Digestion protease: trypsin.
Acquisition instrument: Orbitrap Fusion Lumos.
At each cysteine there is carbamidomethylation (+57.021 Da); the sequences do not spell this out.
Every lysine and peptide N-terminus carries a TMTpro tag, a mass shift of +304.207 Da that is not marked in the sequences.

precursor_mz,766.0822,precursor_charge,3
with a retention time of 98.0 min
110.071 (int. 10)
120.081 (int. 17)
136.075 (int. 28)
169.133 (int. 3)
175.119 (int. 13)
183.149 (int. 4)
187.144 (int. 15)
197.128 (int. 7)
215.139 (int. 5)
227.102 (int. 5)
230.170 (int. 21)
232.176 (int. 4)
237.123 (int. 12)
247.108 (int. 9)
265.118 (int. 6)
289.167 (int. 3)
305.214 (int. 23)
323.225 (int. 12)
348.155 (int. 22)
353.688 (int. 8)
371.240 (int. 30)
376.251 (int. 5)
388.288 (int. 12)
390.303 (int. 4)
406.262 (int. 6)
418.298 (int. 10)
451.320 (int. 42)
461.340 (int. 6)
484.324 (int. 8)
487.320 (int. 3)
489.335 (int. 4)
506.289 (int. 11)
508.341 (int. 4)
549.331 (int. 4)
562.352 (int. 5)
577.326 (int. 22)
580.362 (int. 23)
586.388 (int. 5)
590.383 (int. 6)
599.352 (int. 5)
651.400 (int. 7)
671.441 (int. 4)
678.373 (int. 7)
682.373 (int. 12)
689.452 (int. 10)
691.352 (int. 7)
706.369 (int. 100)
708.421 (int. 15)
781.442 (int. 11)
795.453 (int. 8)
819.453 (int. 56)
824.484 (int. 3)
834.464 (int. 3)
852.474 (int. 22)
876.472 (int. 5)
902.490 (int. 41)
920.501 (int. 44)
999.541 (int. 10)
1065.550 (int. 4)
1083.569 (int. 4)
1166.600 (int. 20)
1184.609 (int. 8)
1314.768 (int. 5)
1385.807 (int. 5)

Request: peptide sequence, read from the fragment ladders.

The precursor's neutral mass is 2295.225 Da, given m/z 766.0822 and charge 3+.

Reading from the C-terminal end, the y series starts at water plus a proton (19.018):
y1 451.320: +432.302 = K(+304.21)
y2 580.362: +129.042 = E
y3 651.400: +71.038 = A
y4 708.421: +57.021 = G
y5 795.453: +87.032 = S
y6 852.474: +57.021 = G
y7 999.541: +147.067 = F
From the last y ion to the whole peptide (MH+): 1296.69 = an unassigned stretch

In the b series, reading runs from the N-terminus and begins at a proton (1.007):
b2 506.289: +505.282 = a gap that may be N + S, after taking off the terminal +304.21 (this step gives no order)
b3 577.326: +71.037 = A
b4 706.369: +129.043 = E
b5 819.453: +113.084 = L/I
b6 920.501: +101.048 = T
b7 1083.569: +163.068 = Y
b8 1184.609: +101.040 = T

Given the precursor mass, the b ion at 1184.609 and the y ion at 999.541 break bonds that are 113.09 apart: L/I

Partial sequence: [gap 505.282]AELTYTLFGSGAEK. Read L as L or I.

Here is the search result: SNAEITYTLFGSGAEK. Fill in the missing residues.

505.282: [TMTpro]-SN, 505.282 by calculation
Peptide mass: 2295.224 Da (calculated).

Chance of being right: 99%
Marked peaks:
| m/z | ion |
|---|---|
| 120.081 | immonium F |
| 136.075 | immonium Y |
| 187.144 | int(IT-CO) |
| 197.128 | int(IT-H2O) |
| 215.139 | int(IT) |
| 237.123 | int(TY-CO) |
| 247.108 | int(TY-H2O) |
| 265.118 | int(TY) |
| 305.214 | tag ion |
| 451.320 | y1 |
| 506.289 | b2 |
| 549.331 | a3 |
| 562.352 | y2-H2O |
| 577.326 | b3 |
| 580.362 | y2 |
| 651.400 | y3 |
| 678.373 | a4 |
| 706.369 | b4 |
| 708.421 | y4 |
| 795.453 | y5 |
| 819.453 | b5 |
| 834.464 | y6-H2O |
| 852.474 | y6 |
| 902.490 | b6-H2O |
| 920.501 | b6 |
| 999.541 | y7 |
| 1065.550 | b7-H2O |
| 1083.569 | b7 |
| 1166.600 | b8-H2O |
| 1184.609 | b8 |